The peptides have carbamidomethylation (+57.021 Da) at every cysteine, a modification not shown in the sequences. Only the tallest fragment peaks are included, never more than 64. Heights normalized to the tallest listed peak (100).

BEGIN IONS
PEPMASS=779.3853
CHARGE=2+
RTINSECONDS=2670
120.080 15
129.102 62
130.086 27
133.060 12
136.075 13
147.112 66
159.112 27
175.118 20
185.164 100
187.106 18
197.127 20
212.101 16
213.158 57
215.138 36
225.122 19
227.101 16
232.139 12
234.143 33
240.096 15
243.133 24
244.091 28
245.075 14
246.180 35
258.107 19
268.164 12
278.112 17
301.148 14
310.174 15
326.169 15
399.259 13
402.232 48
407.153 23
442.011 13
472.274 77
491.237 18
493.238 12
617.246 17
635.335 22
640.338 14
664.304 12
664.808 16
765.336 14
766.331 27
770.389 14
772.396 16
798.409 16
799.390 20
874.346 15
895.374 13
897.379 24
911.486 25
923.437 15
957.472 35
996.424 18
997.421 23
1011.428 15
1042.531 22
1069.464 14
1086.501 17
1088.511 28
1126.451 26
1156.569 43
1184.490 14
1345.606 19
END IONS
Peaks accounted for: [(129.102, "y1-H2O"), (130.086, "y1-NH3"), (136.075, "imm Y"), (147.112, "y1"), (185.164, "a2"), (213.158, "b2"), (246.180, "y2"), (326.169, "int(PEV)"), (472.274, "y4"), (635.335, "y5"), (664.304, "y11-H2O^2"), (664.808, "y11-H2O^2 iso1"), (772.396, "y6"), (923.437, "b8"), (957.472, "y8"), (1069.464, "b9-NH3"), (1086.501, "b9"), (1088.511, "y9"), (1345.606, "y11")]
Sequences that fit:
  VIEQMGQHYPEVK [probable]
PTMs: none | Molecular formula: C69H108N18O21S | Theoretical neutral mass: 1556.7657 Da | Precursor mass error: -6.2 ppm | Intensity explained: 42% | Bonds covered: 8 of 12 | Protein match: RNA helicase (DDX19B, A0A671WUS6) | Location: 194-206 | Protein's organism: Sparus aurata | Order not shown by the fragments: V1-I2, E3-Q4, G6-Q7, P10-E11

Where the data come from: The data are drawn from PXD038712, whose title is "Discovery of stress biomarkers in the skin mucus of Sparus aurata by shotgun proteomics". The sample was obtained from Sparus aurata. Experimental condition: material: skin mucus; treatment: hypoxia. Protein cleavage by trypsin. Acquisition instrument: Q Exactive.